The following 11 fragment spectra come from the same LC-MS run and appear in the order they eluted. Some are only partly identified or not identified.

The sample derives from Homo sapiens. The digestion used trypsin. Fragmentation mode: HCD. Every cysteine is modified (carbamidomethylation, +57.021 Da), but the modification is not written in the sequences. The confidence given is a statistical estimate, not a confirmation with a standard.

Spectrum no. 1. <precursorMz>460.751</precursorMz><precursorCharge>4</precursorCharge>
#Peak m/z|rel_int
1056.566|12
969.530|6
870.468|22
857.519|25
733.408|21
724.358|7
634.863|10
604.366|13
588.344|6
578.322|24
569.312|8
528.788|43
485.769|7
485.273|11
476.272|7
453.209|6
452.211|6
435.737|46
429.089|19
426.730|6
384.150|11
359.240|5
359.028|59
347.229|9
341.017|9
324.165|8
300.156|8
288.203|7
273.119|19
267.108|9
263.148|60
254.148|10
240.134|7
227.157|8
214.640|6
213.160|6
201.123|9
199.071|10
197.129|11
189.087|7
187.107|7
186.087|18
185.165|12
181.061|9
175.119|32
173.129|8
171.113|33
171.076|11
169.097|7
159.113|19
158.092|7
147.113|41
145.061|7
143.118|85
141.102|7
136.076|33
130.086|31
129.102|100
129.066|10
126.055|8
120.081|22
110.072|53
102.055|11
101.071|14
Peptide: AVESGQLVSVHEKESIK, 99%
Organism: Homo sapiens
Observed mass: 1838.975 Da
Residues the ladder does not order: A1-V2, S4-Q6, S15-I16
Matched peaks: 147.113 -> y1 +K; 347.229 -> y3 +SI; 476.272 -> y4 +E; 604.366 -> y5 +K; 733.408 -> y6 +E; 870.468 -> y7 +H; 435.737 -> y7²⁺; 969.530 -> y8 +V; 485.273 -> y8²⁺; 1056.566 -> y9 +S; 528.788 -> y9²⁺; 578.322 -> y10²⁺ +V; 634.863 -> y11²⁺ +L; 171.113 -> b2 +AV; 300.156 -> b3 +E; 129.102 -> y1-H2O; 130.086 -> y1-NH3; 426.730 -> y7-H2O²⁺; 569.312 -> y10-H2O²⁺; 143.118 -> a2; 145.061 -> internal-SG; 158.092 -> internal-GQ-CO; 159.113 -> internal-VS-CO; 169.097 -> internal-VS-H2O; 173.129 -> internal-SI-CO; 185.165 -> internal-LV-CO; 186.087 -> internal-GQ; 187.107 -> internal-VS; 201.123 -> internal-SI; 213.160 -> internal-LV; 267.108 -> internal-HE; 273.119 -> internal-SGQ; 324.165 -> internal-SVH; 453.209 -> internal-SVHE; 101.071 -> imm(Q); 102.055 -> imm(E); 110.072 -> imm(H)

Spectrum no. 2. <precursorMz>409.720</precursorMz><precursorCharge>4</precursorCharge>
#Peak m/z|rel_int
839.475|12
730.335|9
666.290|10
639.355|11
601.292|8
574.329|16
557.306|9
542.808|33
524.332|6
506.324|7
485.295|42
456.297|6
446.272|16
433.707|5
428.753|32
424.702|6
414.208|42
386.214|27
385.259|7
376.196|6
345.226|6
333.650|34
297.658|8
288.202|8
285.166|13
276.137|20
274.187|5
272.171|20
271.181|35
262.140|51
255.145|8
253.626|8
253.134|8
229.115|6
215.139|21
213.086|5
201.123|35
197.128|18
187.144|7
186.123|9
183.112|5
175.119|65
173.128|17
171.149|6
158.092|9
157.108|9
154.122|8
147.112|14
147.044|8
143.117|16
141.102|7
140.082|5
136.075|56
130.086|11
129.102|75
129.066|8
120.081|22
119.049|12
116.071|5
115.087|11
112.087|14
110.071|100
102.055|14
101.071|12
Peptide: RQEHDISLDRIPR as its M+1 isotope, 90%
Organism: Homo sapiens
Observed mass: 1634.851 Da (M+1 peak)
Residues the ladder does not order: R1-Q2, L8-D9
Matched peaks: 175.119 -> y1 +R; 272.171 -> y2 +P; 385.259 -> y3 +I; 271.181 -> y4²⁺ +R; 428.753 -> y7²⁺ +SLD; 485.295 -> y8²⁺ +I; 542.808 -> y9²⁺ +D; 285.166 -> b2 +RQ; 414.208 -> b3 +E; 276.137 -> b4²⁺ +H; 666.290 -> b5 +D; 333.650 -> b5²⁺; 433.707 -> b7²⁺ +IS; 157.108 -> y1-H2O; 158.092 -> y1-NH3; 255.145 -> y2-NH3; 524.332 -> y4-NH3; 639.355 -> y5-NH3; 839.475 -> y7-NH3; 424.702 -> b7-H2O²⁺; 386.214 -> a3; 173.128 -> internal-IS-CO; 183.112 -> internal-IS-H2O; 201.123 -> internal-IS; 101.071 -> imm(Q); 102.055 -> imm(E); 110.071 -> imm(H); 112.087 -> imm(R-NH3)

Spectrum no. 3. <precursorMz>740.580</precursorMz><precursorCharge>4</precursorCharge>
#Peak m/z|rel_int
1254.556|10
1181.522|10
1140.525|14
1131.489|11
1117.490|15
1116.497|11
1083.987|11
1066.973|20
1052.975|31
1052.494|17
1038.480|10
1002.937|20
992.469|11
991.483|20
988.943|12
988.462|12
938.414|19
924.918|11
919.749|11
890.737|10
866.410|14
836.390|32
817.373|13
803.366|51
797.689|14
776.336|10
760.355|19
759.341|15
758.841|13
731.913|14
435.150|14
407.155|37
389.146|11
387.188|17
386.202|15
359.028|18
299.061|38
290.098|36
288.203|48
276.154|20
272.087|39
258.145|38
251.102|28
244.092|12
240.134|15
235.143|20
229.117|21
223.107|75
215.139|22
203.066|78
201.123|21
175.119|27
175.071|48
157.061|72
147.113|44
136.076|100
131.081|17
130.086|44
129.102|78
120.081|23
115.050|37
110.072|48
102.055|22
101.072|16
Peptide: SDSYVELSQYRDQHFRGDNEEQEK, 90%
Organism: Homo sapiens
Observed mass: 2958.291 Da
Residues the ladder does not order: S1-D2, L7-D12, Q13-D18, N19-Q22
Matched peaks: 147.113 -> y1 +K; 276.154 -> y2 +E; 776.336 -> y6; 758.841 -> y12²⁺; 760.355 -> y18³⁺; 803.366 -> y19³⁺ +E; 836.390 -> y20³⁺ +V; 890.737 -> y21³⁺ +Y; 919.749 -> y22³⁺ +S; 203.066 -> b2 +SD; 290.098 -> b3 +S; 938.414 -> b23³⁺; 129.102 -> y1-H2O; 130.086 -> y1-NH3; 258.145 -> y2-H2O; 386.202 -> y3-H2O; 387.188 -> y3-NH3; 272.087 -> b3-H2O; 435.150 -> b4-H2O; 1083.987 -> b18-NH3²⁺; 175.071 -> a2; 201.123 -> internal-LS; 223.107 -> internal-SY-CO; 229.117 -> internal-VE; 244.092 -> internal-DQ; 251.102 -> internal-SY; 101.072 -> imm(Q); 102.055 -> imm(E); 110.072 -> imm(H); 120.081 -> imm(F); 136.076 -> imm(Y); 759.341 -> y12²⁺+i

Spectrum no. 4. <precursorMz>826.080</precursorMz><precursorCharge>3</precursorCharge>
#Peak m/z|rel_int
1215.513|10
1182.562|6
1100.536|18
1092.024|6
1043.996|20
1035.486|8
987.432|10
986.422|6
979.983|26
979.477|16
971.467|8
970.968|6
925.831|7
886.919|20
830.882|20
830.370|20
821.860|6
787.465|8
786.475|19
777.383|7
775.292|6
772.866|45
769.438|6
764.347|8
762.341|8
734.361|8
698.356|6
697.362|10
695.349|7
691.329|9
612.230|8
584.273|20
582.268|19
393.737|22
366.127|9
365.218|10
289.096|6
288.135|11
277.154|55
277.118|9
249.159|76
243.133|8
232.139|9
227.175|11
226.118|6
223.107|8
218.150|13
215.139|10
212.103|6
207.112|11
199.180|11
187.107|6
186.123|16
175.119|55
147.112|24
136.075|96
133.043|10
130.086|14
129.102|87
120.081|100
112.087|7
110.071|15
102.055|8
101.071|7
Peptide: IYLEGKIDYGEYMDKNNVRR, 90%
Organism: Homo sapiens
Observed mass: 2475.218 Da
Residues the ladder does not order: I1-Y2, G5-K6, G10-D14, K15-R19
Matched peaks: 175.119 -> y1 +R; 786.475 -> y6; 393.737 -> y6²⁺; 691.329 -> y11²⁺; 772.866 -> y12²⁺ +Y; 830.370 -> y13²⁺ +D; 886.919 -> y14²⁺ +I; 979.477 -> y16²⁺ +GK; 1043.996 -> y17²⁺ +E; 1100.536 -> y18²⁺ +L; 277.154 -> b2 +IY; 769.438 -> y6-NH3; 764.347 -> y12-NH3²⁺; 821.860 -> y13-NH3²⁺; 970.968 -> y16-NH3²⁺; 1035.486 -> y17-NH3²⁺; 1092.024 -> y18-NH3²⁺; 249.159 -> a2; 186.123 -> internal-GK; 215.139 -> internal-LE-CO; 243.133 -> internal-LE; 102.055 -> imm(E); 112.087 -> imm(R-NH3); 136.075 -> imm(Y); 971.467 -> y16-NH3²⁺+i; 979.983 -> y16²⁺+i

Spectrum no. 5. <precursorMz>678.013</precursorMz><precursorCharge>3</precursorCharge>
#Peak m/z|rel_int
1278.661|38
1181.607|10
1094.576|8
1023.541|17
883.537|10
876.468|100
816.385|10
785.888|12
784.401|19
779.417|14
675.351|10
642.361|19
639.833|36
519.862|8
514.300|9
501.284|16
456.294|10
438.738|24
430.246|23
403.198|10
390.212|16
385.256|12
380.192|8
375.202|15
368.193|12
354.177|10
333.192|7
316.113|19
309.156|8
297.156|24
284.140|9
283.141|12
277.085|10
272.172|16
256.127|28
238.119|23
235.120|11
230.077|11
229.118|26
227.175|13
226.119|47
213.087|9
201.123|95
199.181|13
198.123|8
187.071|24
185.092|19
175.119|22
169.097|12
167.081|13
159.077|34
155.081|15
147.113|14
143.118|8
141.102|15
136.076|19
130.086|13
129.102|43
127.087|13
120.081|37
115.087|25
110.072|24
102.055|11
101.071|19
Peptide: DITGPQAAPSAFPHQELPR, 99%
Organism: Homo sapiens
Observed mass: 2031.017 Da
Residues the ladder does not order: D1-I2, T3-A7
Matched peaks: 175.119 -> y1 +R; 272.172 -> y2 +P; 385.256 -> y3 +L; 514.300 -> y4 +E; 642.361 -> y5 +Q; 779.417 -> y6 +H; 390.212 -> y6²⁺; 876.468 -> y7 +P; 438.738 -> y7²⁺; 1023.541 -> y8 +F; 1094.576 -> y9 +A; 1181.607 -> y10 +S; 1278.661 -> y11 +P; 639.833 -> y11²⁺; 675.351 -> y12²⁺ +A; 229.118 -> b2 +DI; 201.123 -> a2; 127.087 -> internal-GP-CO; 141.102 -> internal-AP-CO; 155.081 -> internal-GP; 159.077 -> internal-TG; 167.081 -> internal-PS-H2O; 169.097 -> internal-AP; 185.092 -> internal-PS; 198.123 -> internal-PQ-CO; 226.119 -> internal-PQ; 235.120 -> internal-PH; 238.119 -> internal-TGP-H2O; 256.127 -> internal-TGP; 283.141 -> internal-GPQ; 297.156 -> internal-PQA; 354.177 -> internal-GPQA; 368.193 -> internal-PQAA; 403.198 -> internal-PSAF; 101.071 -> imm(Q); 102.055 -> imm(E); 110.072 -> imm(H); 120.081 -> imm(F)

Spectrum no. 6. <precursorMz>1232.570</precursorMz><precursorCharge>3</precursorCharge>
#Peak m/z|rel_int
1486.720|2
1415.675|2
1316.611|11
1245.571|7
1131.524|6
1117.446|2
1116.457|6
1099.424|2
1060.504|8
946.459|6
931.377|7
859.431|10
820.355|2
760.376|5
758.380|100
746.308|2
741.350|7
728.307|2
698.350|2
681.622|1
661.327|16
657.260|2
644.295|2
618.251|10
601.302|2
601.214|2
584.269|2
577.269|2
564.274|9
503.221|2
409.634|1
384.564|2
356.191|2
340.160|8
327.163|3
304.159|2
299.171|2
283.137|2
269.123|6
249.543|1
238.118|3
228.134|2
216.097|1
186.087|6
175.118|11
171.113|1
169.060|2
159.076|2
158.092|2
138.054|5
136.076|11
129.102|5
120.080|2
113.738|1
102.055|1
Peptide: GQPGNAYDGAGQPSAAYLSMSQGAVANANSTPPPYER as its M+1 isotope, 90%
Organism: Homo sapiens
Observed mass: 3694.688 Da (M+1 peak)
Residues the ladder does not order: G1-Q2, N5-A10, G11-Q12, P13-G23, P34-Y35
Matched peaks: 175.118 -> y1 +R; 304.159 -> y2 +E; 564.274 -> y4 +PY; 661.327 -> y5 +P; 758.380 -> y6 +P; 859.431 -> y7 +T; 946.459 -> y8 +S; 1060.504 -> y9 +N; 1131.524 -> y10 +A; 1245.571 -> y11 +N; 1316.611 -> y12 +A; 1415.675 -> y13 +V; 1486.720 -> y14 +A; 186.087 -> b2 +GQ; 283.137 -> b3 +P; 340.160 -> b4 +G; 931.377 -> b10; 1116.457 -> b12 +GQ; 644.295 -> y5-NH3; 741.350 -> y6-NH3; 169.060 -> b2-NH3; 1099.424 -> b12-NH3; 158.092 -> a2; 159.076 -> internal-SA; 171.113 -> internal-AV; 216.097 -> internal-SQ; 228.134 -> internal-GAV; 269.123 -> internal-PGN; 299.171 -> internal-GAVA; 327.163 -> internal-PSAA; 356.191 -> internal-QGAV; 503.221 -> internal-PGNAY; 584.269 -> internal-PPPYE; 618.251 -> internal-PGNAYD; 102.055 -> imm(E); 136.076 -> imm(Y)

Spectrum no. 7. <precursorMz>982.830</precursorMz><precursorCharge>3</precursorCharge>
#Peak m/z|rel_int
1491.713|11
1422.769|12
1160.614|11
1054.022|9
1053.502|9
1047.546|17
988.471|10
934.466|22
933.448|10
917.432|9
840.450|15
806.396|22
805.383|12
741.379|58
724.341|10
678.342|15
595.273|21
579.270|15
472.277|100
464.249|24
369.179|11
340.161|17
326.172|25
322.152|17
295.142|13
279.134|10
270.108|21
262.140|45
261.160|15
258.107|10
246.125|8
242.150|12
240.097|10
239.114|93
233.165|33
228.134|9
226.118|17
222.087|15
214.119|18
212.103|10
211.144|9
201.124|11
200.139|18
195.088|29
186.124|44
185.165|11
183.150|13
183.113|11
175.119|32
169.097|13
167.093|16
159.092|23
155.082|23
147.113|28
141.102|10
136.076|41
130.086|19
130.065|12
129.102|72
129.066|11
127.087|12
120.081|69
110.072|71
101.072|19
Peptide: THTQGQAFSLSVFHHWQIVPGDPLDK as its M+1 isotope, 85%
Organism: Homo sapiens
Observed mass: 2945.468 Da (M+1 peak)
Residues the ladder does not order: T1-H2, Q4-A7, F8-I18, P20-D22, P23-L24
Matched peaks: 147.113 -> y1 +K; 262.140 -> y2 +D; 472.277 -> y4 +PL; 741.379 -> y7 +PGD; 840.450 -> y8 +V; 239.114 -> b2 +TH; 340.161 -> b3 +T; 724.341 -> b7; 129.102 -> y1-H2O; 130.086 -> y1-NH3; 322.152 -> b3-H2O; 988.471 -> b17-NH3²⁺; 127.087 -> internal-PG-CO; 155.082 -> internal-PG; 183.113 -> internal-SL-H2O; 183.150 -> internal-PL-CO; 201.124 -> internal-SL; 211.144 -> internal-PL; 242.150 -> internal-QI; 270.108 -> internal-PGD; 326.172 -> internal-DPL; 369.179 -> internal-VPGD; 595.273 -> internal-PGDPLD; 101.072 -> imm(Q); 110.072 -> imm(H); 120.081 -> imm(F); 159.092 -> imm(W)

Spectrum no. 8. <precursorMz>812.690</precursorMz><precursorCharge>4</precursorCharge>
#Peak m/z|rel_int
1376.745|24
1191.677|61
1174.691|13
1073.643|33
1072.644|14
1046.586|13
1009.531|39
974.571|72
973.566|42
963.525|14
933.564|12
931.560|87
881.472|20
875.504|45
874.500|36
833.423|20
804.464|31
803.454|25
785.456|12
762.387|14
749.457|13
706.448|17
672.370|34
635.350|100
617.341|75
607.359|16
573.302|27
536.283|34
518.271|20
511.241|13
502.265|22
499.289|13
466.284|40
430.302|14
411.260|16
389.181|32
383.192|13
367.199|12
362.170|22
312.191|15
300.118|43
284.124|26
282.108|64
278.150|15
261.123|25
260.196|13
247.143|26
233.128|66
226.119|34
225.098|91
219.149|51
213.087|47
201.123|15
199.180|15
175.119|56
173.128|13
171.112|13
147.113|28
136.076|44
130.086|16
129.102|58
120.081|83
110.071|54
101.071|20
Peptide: HSPTLVPTATKPDAVQPDSLPYPQYLAVIK as its M+1 isotope, 80%; HSPTLVPTATKPDAVQ[Deamidated]PDSLPYPQYLAVIK, 10%
Deamidation and a 13C precursor both add about 1 Da.
Organism: Homo sapiens
Observed mass: 3246.731 Da (M+1 peak)
Matched peaks for the first candidate: 147.113 -> y1 +K; 260.196 -> y2 +I; 430.302 -> y4 +AV; 706.448 -> y6 +YL; 931.560 -> y8 +PQ; 466.284 -> y8²⁺; 1191.677 -> y10 +PY; 225.098 -> b2 +HS; 536.283 -> b5 +PTL; 635.350 -> b6 +V; 129.102 -> y1-H2O; 130.086 -> y1-NH3; 518.271 -> b5-H2O; 617.341 -> b6-H2O; 607.359 -> a6; 282.108 -> internal-PDS-H2O; 284.124 -> internal-PDA; 300.118 -> internal-PDS; 312.191 -> internal-PTL; 383.192 -> internal-PDAV; 389.181 -> internal-YPQ; 411.260 -> internal-PTLV; 499.289 -> internal-PTATK; 502.265 -> internal-PQYL; 573.302 -> internal-PQYLA; 672.370 -> internal-PQYLAV; 762.387 -> internal-PYPQYL; 101.071 -> imm(Q); 110.071 -> imm(H); 136.076 -> imm(Y)

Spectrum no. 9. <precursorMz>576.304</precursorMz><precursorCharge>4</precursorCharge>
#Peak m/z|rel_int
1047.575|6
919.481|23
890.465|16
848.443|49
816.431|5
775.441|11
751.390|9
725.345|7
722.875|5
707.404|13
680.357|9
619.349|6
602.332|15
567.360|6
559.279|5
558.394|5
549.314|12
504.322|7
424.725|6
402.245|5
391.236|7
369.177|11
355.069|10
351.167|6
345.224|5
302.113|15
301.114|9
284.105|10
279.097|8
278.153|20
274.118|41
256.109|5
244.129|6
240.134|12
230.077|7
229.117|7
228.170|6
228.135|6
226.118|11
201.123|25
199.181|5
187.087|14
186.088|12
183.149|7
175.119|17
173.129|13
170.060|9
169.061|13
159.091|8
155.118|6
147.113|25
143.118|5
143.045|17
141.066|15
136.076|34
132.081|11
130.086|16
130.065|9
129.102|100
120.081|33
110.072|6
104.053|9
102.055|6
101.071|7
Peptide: ANDIEKAVQSLDKN[Deamidated]GVDLLMK, 99%
Organism: Homo sapiens
Observed mass: 2301.187 Da
Residues the ladder does not order: A1-N2, I4-K6, A7-K13, G15-V16
Matched peaks: 147.113 -> y1 +K; 278.153 -> y2 +M; 391.236 -> y3 +L; 504.322 -> y4 +L; 619.349 -> y5 +D; 775.441 -> y7 +GV; 890.465 -> y8 +N[Deamidated]; 816.431 -> y15²⁺; 186.088 -> b2 +AN; 301.114 -> b3 +D; 129.102 -> y1-H2O; 130.086 -> y1-NH3; 722.875 -> y13-NH3²⁺; 169.061 -> b2-NH3; 725.345 -> b7-NH3; 101.071 -> imm(Q); 102.055 -> imm(E); 104.053 -> imm(M)

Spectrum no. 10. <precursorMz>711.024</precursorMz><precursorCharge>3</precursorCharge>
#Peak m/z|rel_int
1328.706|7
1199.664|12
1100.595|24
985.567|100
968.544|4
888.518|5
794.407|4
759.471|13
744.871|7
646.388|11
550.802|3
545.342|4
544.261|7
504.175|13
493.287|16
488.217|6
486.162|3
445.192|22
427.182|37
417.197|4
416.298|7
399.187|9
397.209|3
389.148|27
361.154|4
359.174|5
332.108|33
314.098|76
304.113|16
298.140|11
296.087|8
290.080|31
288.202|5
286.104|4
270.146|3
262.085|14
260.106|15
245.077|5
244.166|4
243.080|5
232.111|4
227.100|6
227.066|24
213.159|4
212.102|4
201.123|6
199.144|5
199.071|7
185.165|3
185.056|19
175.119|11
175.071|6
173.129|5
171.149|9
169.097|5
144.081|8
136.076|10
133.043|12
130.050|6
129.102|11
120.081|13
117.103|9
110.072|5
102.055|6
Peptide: [Acetyl]-SDSLVVCEVDPELTEKLR, 99%
Organism: Homo sapiens
Observed mass: 2130.050 Da
Residues the ladder does not order: none
Matched peaks: 175.119 -> y1 +R; 288.202 -> y2 +L; 416.298 -> y3 +K; 545.342 -> y4 +E; 646.388 -> y5 +T; 759.471 -> y6 +L; 888.518 -> y7 +E; 985.567 -> y8 +P; 493.287 -> y8²⁺; 1100.595 -> y9 +D; 550.802 -> y9²⁺; 1199.664 -> y10 +V; 1328.706 -> y11 +E; 744.871 -> y12²⁺ +C; 794.407 -> y13²⁺ +V; 130.050 -> b1 +[Acetyl]-S; 245.077 -> b2 +D; 332.108 -> b3 +S; 445.192 -> b4 +L; 544.261 -> b5 +V; 968.544 -> y8-NH3; 227.066 -> b2-H2O; 314.098 -> b3-H2O; 427.182 -> b4-H2O; 102.055 -> a1; 304.113 -> a3; 417.197 -> a4; 171.149 -> internal-VV-CO; 173.129 -> internal-SL-CO; 185.165 -> internal-LV-CO; 199.144 -> internal-VV; 201.123 -> internal-SL; 213.159 -> internal-LV; 232.111 -> internal-VC-CO; 260.106 -> internal-VC; 262.085 -> internal-CE-CO; 290.080 -> internal-CE; 359.174 -> internal-VVC; 389.148 -> internal-VCE; 488.217 -> internal-VVCE; 504.175 -> internal-CEVD; 133.043 -> imm(C(cam))

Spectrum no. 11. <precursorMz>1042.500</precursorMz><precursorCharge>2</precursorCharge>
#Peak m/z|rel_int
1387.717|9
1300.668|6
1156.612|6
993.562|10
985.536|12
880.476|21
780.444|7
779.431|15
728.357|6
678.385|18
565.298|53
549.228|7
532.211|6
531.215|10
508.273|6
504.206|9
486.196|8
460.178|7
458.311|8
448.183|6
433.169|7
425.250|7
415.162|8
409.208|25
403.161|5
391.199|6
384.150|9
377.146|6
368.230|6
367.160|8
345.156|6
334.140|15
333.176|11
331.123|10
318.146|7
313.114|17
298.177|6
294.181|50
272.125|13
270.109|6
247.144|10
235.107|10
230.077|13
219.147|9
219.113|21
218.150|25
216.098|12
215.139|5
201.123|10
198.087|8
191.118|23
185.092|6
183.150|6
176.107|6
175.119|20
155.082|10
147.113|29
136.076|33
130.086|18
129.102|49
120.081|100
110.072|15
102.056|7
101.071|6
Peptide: FADNTFSGSYITTIGVDFK as its M+1 isotope, 90%
Organism: Homo sapiens
Observed mass: 2082.985 Da (M+1 peak)
Residues the ladder does not order: F1-A2, G8-Y10
Matched peaks: 147.113 -> y1 +K; 294.181 -> y2 +F; 409.208 -> y3 +D; 508.273 -> y4 +V; 565.298 -> y5 +G; 678.385 -> y6 +I; 779.431 -> y7 +T; 880.476 -> y8 +T; 993.562 -> y9 +I; 1300.668 -> y12 +GSY; 1387.717 -> y13 +S; 219.113 -> b2 +FA; 334.140 -> b3 +D; 448.183 -> b4 +N; 549.228 -> b5 +T; 129.102 -> y1-H2O; 130.086 -> y1-NH3; 391.199 -> y3-H2O; 531.215 -> b5-H2O; 191.118 -> a2; 198.087 -> internal-NT-H2O; 215.139 -> internal-IT; 216.098 -> internal-NT; 230.077 -> internal-DN; 235.107 -> internal-FS; 272.125 -> internal-GVD; 313.114 -> internal-DNT-H2O; 331.123 -> internal-DNT; 120.081 -> imm(F); 136.076 -> imm(Y)